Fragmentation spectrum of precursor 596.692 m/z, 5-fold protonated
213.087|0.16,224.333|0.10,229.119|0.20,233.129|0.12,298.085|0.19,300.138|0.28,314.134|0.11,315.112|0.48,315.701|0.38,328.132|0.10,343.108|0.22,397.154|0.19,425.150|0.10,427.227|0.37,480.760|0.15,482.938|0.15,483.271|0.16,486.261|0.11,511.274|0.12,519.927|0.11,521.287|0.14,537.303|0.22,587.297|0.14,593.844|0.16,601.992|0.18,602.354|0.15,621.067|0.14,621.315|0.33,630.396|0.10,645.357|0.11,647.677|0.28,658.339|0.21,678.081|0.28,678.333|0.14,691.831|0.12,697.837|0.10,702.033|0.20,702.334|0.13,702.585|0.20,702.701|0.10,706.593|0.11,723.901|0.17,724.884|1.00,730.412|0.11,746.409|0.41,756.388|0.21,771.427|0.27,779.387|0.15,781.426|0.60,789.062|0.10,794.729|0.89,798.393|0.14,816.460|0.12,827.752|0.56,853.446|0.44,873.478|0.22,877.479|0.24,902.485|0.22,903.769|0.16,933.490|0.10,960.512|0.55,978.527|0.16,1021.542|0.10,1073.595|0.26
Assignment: GVNC[Nethylmaleimide]VDYYHGGDKPYLISGADDRLVK
Probability correct: 99%
Monoisotopic mass: 2978.4233 Da
Bond coverage: 14 of 25
Source protein: Coatomer subunit beta' (beta'COP, O62621)
Taxon: Drosophila melanogaster
Observed mass: 2978.424 Da
Peak assignments:
213.087|0.16 (n/a),224.333|0.10 (n/a),229.119|0.20 (n/a),233.129|0.12 (n/a),298.085|0.19 (n/a),300.138|0.28 (n/a),314.134|0.11 (n/a),315.112|0.48 (n/a),315.701|0.38 (y5(2+)),328.132|0.10 (n/a),343.108|0.22 (n/a),397.154|0.19 (n/a),425.150|0.10 (n/a),427.227|0.37 (n/a),480.760|0.15 (y9(2+)),482.938|0.15 (y13(3+)),483.271|0.16 (y13(3+) iso1),486.261|0.11 (n/a),511.274|0.12 (n/a),519.927|0.11 (n/a),521.287|0.14 (n/a),537.303|0.22 (y10(2+)),587.297|0.14 (n/a),593.844|0.16 (y11(2+)),601.992|0.18 (y17(3+)),602.354|0.15 (n/a),621.067|0.14 (n/a),621.315|0.33 (n/a),630.396|0.10 (y5),645.357|0.11 (n/a),647.677|0.28 (y18(3+)),658.339|0.21 (n/a),678.081|0.28 (n/a),678.333|0.14 (n/a),691.831|0.12 (n/a),697.837|0.10 (n/a),702.033|0.20 (y19(3+)),702.334|0.13 (n/a),702.585|0.20 (n/a),702.701|0.10 (n/a),706.593|0.11 (n/a),723.901|0.17 (y13(2+)),724.884|1.00 (n/a),730.412|0.11 (n/a),746.409|0.41 (n/a),756.388|0.21 (y20(3+)),771.427|0.27 (n/a),779.387|0.15 (n/a),781.426|0.60 (n/a),789.062|0.10 (n/a),794.729|0.89 (y21(3+)),798.393|0.14 (n/a),816.460|0.12 (y7),827.752|0.56 (y22(3+)),853.446|0.44 (n/a),873.478|0.22 (y8),877.479|0.24 (n/a),902.485|0.22 (y17(2+)),903.769|0.16 (y23(3+)),933.490|0.10 (n/a),960.512|0.55 (y9),978.527|0.16 (n/a),1021.542|0.10 (n/a),1073.595|0.26 (y10)

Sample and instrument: Sampled organism(s): Drosophila melanogaster. Conditions of this sample: strain: S2R+; material: cells; genotype: control knockdown (lacZ dsRNA). The digestion used trypsin. Spectra were recorded on Q Exactive Plus using HCD fragmentation.